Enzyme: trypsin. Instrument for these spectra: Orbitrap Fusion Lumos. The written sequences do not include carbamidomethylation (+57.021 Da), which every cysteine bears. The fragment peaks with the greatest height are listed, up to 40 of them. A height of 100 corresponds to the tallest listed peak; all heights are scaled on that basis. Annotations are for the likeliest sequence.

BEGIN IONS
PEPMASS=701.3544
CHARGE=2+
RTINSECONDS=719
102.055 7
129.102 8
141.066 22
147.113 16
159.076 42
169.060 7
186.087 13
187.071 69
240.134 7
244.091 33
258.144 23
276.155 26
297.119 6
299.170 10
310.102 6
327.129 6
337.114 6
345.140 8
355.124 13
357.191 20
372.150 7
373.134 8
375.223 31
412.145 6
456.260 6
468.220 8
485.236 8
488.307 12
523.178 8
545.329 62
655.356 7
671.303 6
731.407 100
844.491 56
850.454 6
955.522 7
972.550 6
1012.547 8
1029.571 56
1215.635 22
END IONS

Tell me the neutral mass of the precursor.
Taking the proton mass 1.00728 off the m/z and then multiplying by 2 gives 1400.694 Da.

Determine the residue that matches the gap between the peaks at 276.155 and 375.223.
Taking the difference yields 99.068, in agreement with valine (V), residue mass 99.068.

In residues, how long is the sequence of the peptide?
Length: 13 residues.

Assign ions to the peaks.
y1: 147.113
y2: 276.155
y3: 375.223
y4: 488.307
y5: 545.329
y6: 731.407
y7: 844.491
y8: 972.550
y9: 1029.571
y11: 1215.635
b2: 187.071
b3: 244.091
b4: 373.134
b7: 671.303
y1-H2O: 129.102
y2-H2O: 258.144
y8-NH3: 955.522
y9-NH3: 1012.547
b2-H2O: 169.060
b4-H2O: 355.124
b5-H2O: 412.145
a2: 159.076
a4: 345.140
int. GQ: 186.087
int. GQI: 299.170
int. IWG: 357.191
int. GEGQ: 372.150
int. WGLV: 456.260
imm E: 102.055

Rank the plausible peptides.
GEGEGQIWGLVEK, 99%